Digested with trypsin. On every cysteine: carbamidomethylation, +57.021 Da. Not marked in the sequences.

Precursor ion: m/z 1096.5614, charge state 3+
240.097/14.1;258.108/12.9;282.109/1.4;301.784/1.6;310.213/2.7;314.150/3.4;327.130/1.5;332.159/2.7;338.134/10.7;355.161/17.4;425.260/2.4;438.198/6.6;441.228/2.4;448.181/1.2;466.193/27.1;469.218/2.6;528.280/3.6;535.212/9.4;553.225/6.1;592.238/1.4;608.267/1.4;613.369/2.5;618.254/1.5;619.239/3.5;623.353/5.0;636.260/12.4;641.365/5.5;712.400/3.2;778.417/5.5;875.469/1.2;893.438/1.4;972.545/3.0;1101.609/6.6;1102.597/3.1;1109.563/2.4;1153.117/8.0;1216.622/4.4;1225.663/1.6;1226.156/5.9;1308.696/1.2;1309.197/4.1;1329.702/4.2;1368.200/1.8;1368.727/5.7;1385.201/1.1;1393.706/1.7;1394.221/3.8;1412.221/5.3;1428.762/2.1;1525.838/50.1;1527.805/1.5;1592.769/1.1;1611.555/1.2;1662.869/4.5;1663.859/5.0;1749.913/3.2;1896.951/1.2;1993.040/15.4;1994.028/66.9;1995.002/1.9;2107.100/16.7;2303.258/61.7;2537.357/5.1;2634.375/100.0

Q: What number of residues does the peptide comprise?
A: Length: 29 residues.

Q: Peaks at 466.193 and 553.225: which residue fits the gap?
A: Spacing 87.032 -> serine (S), residue mass 87.032.

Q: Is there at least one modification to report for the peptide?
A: Yes, it has cyclisation to pyroglutamate on the N-terminus.

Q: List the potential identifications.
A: (-17.03)-QPEQSTPSFPVLPFSHPVLDEFLTSVHLR (confidence 99%)

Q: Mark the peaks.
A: 240.097 internal-EQ-H2O, 258.108 internal-EQ, 310.213 internal-PVL, 314.150 internal-PSF-H2O, 332.159 internal-PSF, 338.134 b_3+, 355.161 internal-PEQ, 425.260 y_3+, 438.198 a_4+, 448.181 b_4-H2O+, 466.193 b_4+, 469.218 internal-PFSH, 528.280 internal-PSFPV, 535.212 b_5-H2O+, 553.225 b_5+, 636.260 b_6-H2O+, 641.365 internal-PSFPVL, 712.400 y_6+, 875.469 y_15++, 972.545 y_8+, 1101.609 y_9+, 1216.622 y_10+, 1225.663 y_21++, 1308.696 y_23-H2O++, 1309.197 y_23-NH3++, 1329.702 y_11+, 1368.200 y_24++, 1428.762 y_12+, 1525.838 y_13+, 1662.869 y_14+, 1663.859 y_14+ 13C, 1749.913 y_15+, 1896.951 y_16+, 1994.028 y_17+, 2107.100 y_18+, 2303.258 y_20+, 2537.357 y_22+, 2634.375 y_23+

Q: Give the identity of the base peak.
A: It is y_23+ at m/z 2634.375: the last 23 residues (PSFPVLPFSHPVLDEFLTSVHLR), charge 1+.

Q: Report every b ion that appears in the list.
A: b3, b4 and b5.

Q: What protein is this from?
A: DEAD/DEAH box helicase (SMACR_01134, A0A8S8ZM46), residues 414 to 442.

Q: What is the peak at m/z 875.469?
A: Peak m/z 875.469 -> y_15++: the last 15 residues (SHPVLDEFLTSVHLR), charge 2+.